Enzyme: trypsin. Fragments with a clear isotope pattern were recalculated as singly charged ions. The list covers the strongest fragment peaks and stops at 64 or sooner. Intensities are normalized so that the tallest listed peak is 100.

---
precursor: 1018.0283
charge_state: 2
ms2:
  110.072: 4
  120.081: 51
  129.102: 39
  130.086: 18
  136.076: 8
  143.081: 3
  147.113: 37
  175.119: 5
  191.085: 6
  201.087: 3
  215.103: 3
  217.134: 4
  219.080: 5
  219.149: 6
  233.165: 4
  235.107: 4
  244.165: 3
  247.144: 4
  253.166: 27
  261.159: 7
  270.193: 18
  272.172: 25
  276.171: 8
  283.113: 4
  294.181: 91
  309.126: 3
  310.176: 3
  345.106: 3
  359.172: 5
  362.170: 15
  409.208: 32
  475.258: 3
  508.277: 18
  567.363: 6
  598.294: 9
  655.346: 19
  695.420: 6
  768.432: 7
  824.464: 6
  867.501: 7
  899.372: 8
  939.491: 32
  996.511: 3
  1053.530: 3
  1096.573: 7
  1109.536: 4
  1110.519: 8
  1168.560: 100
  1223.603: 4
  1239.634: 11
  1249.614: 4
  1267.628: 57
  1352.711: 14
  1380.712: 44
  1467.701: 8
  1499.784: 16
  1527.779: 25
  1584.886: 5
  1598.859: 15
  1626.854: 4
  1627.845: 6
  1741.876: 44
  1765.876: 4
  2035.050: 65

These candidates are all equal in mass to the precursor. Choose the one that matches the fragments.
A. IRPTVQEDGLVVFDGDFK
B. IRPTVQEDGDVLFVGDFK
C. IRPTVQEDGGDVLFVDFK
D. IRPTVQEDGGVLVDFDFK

C, i.e. IRPTVQEDGGDVLFVDFK. The b and y ions that match come to 13 for A, 13 for B, 22 for C and 14 for D.

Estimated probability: 99%
What each peak is:
b11: 1168.560
y2: 294.181
parent: 2035.050
b12: 1267.628
immonium F: 120.081
b13: 1380.712
b16: 1741.876
y1-H2O: 129.102
y1: 147.113
y3: 409.208
b8: 939.491
b2-NH3: 253.166
b14: 1527.779
y5: 655.346
y4: 508.277
y1-NH3: 130.086
b2: 270.193
a14: 1499.784
a15: 1598.859
internal FVD: 362.170
a13: 1352.711
a12: 1239.634
y2-H2O: 276.171
y7: 867.501
internal LF: 261.159
y6: 768.432
y10: 1096.573
b7: 824.464
internal FV-CO: 219.149
b6: 695.420
b5: 567.363
b15 iso1: 1627.845
b15: 1626.854
internal FV: 247.144
y16: 1765.876
internal LF-CO: 233.165
b12-H2O: 1249.614
b9: 996.511
internal DVLF: 475.258
internal DGGD: 345.106
internal DV: 215.103
b10: 1053.530